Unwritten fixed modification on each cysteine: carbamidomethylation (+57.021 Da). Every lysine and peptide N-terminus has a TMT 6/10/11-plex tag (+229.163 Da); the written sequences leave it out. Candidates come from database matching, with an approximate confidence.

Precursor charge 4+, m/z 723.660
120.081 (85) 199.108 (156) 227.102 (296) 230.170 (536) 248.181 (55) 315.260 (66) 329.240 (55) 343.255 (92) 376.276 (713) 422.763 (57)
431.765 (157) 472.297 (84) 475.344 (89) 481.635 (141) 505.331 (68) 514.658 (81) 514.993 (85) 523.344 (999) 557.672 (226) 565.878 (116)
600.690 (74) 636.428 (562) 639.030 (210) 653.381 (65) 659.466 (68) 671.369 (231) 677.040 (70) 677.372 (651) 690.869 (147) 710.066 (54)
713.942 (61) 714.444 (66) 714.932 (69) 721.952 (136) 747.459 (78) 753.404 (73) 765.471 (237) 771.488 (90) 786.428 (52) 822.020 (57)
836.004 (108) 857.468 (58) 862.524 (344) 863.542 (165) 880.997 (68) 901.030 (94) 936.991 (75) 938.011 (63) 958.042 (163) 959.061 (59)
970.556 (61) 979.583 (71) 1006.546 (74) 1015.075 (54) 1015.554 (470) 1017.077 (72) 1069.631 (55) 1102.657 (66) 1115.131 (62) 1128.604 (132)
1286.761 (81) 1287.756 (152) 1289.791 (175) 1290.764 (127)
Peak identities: 376.28: y_1; 523.34: y_2; 636.43: y_3; 765.47: y_4; 862.52: y_5; 431.77: y_5++; 565.88: b_4++; 721.95: b_7++; 481.64: b_7+++; 771.49: b_8++; 514.66: b_8+++; 836.00: b_9++; 557.67: b_9+++; 600.69: b_10+++; 958.04: b_11++; 639.03: b_11+++; 1015.55: b_12++; 677.37: b_12+++; 1128.60: b_14++; 505.33: y_2-H2O; 747.46: y_4-H2O; 422.76: y_5-H2O++; 1006.55: b_12-H2O++; 199.11: internal-PT; 227.10: internal-PE; 120.08: immonium F; 230.17: intact tag; 514.99: b_8+++ M+1
Candidate: KEGKPTNVEEDDPELFK - 99%
Mods: only the fixed ones
Molecular formula: C118[13C]16H215N25[15N]4O40
Intensity explained: 70%
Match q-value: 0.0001
Species: Rattus norvegicus
Neutral mass: 2890.611 Da
Stretches of unproven order: K1-K4, P5-N7

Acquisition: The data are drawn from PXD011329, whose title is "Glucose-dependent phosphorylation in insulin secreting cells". In terms of species, the sample is from Rattus norvegicus. Recorded for this sample: strain: INS-1E; material: cell lysate; medium: Krebs-Ringer bicarbonate HEPES buffer; multiplexed conditions: high glucose 16.7 mM and low glucose 2.5 mM at 5, 30 and 60 min. Digestion of the proteins employed trypsin. Instrument of acquisition: LTQ Orbitrap Elite.